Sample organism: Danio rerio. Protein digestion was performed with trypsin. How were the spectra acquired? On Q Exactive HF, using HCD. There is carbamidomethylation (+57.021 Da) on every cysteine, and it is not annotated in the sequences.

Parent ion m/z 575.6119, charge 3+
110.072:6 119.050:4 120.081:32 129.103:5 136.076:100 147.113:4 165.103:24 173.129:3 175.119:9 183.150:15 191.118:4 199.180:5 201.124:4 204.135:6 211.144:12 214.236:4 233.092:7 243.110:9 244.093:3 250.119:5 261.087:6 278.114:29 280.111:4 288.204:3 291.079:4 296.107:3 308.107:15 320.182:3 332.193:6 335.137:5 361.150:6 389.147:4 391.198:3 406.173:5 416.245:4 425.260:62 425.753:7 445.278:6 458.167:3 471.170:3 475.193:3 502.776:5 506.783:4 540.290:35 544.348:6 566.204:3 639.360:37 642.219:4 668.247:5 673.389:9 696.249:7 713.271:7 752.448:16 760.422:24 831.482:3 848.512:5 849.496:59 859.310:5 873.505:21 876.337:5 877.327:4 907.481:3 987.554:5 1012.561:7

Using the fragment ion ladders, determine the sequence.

A precursor at m/z 575.6119 with charge 3+ means a neutral mass of 1723.814 Da.

Take water plus a proton (19.018) as the start and read the y series from the C-terminus:
y1 175.119: +156.101 = R
y2 288.204: +113.085 = L/I
y3 425.260: +137.056 = H
y4 540.290: +115.030 = maybe D
y5 639.360: +99.070 = V
y6 752.448: +113.088 = L/I
y7 849.496: +97.048 = P
y8 1012.561: +163.065 = Y
Intact peptide (MH+) less the final y ion: 712.26 = a stretch of undetermined residues

b ions, from the N-terminus, starting at a proton (1.007):
b2 308.107: +307.100 = a mass that would fit C(+57.02) + F
b3 471.170: +163.063 = Y
b? 713.271: +242.101 = a mass that would fit N + Q
b? 876.337: +163.066 = Y

The steps fix {307.100}Y{242.101}YPLV{115.030}HLR, where a mass stands for residues that they leave open. Mass does not tell L from I, so L stands for either.

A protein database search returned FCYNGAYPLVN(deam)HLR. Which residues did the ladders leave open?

307.100 = FC(cam) (calculated 307.099)
242.101 = NGA (calculated 242.102)
115.030 = N(deam) (calculated 115.027)
Whole peptide: calculated 1723.814 Da, measured 1723.814.

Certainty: 0.98
Identified fragments:
| m/z | ion |
|---|---|
| 110.072 | imm. H |
| 120.081 | imm. F |
| 136.076 | imm. Y |
| 175.119 | y1+ |
| 183.150 | internal PL-CO |
| 211.144 | internal PL |
| 243.110 | internal NGA |
| 250.119 | internal YN-CO |
| 278.114 | internal YN |
| 280.111 | a2+ |
| 288.204 | y2+ |
| 308.107 | b2+ |
| 320.182 | y5++ |
| 335.137 | internal YNG |
| 406.173 | internal YNGA |
| 425.260 | y3+ |
| 471.170 | b3+ |
| 506.783 | y8++ |
| 540.290 | y4+ |
| 639.360 | y5+ |
| 696.249 | b6-NH3+ |
| 713.271 | b6+ |
| 752.448 | y6+ |
| 849.496 | y7+ |
| 859.310 | b7-NH3+ |
| 876.337 | b7+ |
| 1012.561 | y8+ |